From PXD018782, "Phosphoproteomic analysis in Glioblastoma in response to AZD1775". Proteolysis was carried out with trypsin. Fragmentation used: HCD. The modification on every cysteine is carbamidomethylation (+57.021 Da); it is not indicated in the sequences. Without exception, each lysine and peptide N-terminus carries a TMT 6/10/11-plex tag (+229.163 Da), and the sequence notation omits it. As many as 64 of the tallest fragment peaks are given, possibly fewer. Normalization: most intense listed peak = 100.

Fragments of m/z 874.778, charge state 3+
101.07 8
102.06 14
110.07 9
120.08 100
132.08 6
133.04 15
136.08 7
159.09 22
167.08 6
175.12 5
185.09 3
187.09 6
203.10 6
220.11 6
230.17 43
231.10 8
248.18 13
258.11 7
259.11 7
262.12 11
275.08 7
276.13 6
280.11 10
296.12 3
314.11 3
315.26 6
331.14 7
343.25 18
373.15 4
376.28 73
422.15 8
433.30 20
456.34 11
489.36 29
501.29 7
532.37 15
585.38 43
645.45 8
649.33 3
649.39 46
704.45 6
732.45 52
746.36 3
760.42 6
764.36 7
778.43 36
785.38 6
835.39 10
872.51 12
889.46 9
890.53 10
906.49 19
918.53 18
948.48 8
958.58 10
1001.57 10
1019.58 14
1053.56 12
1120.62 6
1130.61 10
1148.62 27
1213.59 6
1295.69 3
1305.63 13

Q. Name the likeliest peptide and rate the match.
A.
#1 ILEFWTEFNCFQECLK (almost certain, 99%)

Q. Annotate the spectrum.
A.
120.08	immonium F
376.28	y1
732.45	b4
649.39	y3
585.38	b3
230.17	whole tag
778.43	y4
489.36	y2
1148.62	b7
159.09	immonium W
906.49	y5
343.25	b1
918.53	b5
133.04	immonium C(cam)
1019.58	b6
102.06	immonium E
1053.56	y6
262.12	internal FN
456.34	b2
1130.61	b7-H2O
1001.57	b6-H2O
889.46	y5-NH3
422.15	internal FNC
101.07	immonium Q
231.10	internal TE
275.08	internal NC
258.11	internal QE
203.10	internal TE-CO
1213.59	y7
276.13	internal FQ
760.42	y4-H2O
1120.62	a7
315.26	a1
704.45	a4
1295.69	b8

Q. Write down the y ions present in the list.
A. y1, y2, y3, y4, y5, y6 and y7.

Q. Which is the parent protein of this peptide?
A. Isoleucine--tRNA ligase, cytoplasmic (IARS1, P41252), residues 18 to 33.

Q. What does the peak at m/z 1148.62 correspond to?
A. You are looking at b7 at m/z 1148.62, which corresponds to the first 7 residues (ILEFWTE), charge 1+.